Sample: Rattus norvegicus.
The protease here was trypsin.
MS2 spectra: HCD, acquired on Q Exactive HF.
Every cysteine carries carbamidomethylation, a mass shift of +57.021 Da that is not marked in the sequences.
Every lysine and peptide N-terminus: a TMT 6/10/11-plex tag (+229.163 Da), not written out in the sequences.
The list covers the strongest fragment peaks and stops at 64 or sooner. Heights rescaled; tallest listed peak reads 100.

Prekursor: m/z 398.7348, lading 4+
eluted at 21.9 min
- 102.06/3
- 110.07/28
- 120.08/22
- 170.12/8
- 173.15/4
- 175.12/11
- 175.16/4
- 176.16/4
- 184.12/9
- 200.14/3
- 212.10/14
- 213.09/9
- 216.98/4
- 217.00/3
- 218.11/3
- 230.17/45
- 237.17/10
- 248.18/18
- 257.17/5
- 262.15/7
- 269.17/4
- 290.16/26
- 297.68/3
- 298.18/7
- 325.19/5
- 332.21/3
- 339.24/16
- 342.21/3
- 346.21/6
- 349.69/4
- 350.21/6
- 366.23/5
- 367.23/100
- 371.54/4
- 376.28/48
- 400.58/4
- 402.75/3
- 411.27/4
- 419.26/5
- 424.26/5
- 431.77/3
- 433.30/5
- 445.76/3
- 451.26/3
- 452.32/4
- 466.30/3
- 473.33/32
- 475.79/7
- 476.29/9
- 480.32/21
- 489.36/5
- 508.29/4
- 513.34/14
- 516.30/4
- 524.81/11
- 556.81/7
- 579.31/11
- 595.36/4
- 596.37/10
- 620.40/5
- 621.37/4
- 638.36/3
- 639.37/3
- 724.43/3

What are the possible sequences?
  HLPNLQM[Oxidation]HK	0.99

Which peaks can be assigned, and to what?
376.28	y1
513.34	y2
257.17	y2^2+
451.26	y5^2+
508.29	y6^2+
556.81	y7^2+
367.23	b1
184.12	b1^2+
480.32	b2
346.21	b4^2+
402.75	b5^2+
596.37	y3-CH4SO
724.43	y4-CH4SO
419.26	y5-CH4SO^2+
476.29	y6-CH4SO^2+
524.81	y7-CH4SO^2+
339.24	a1
452.32	a2
212.10	PN internal
325.19	LPN internal
110.07	imm H
230.17	whole tag

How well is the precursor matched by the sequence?
Theoretical m/z 398.7340; mass error +1.9 ppm.

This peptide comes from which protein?
TP53-binding protein 1 (Tp53bp1, F1M842), residues 51 to 59.

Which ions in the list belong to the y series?
y1, y2, y5, y6 and y7.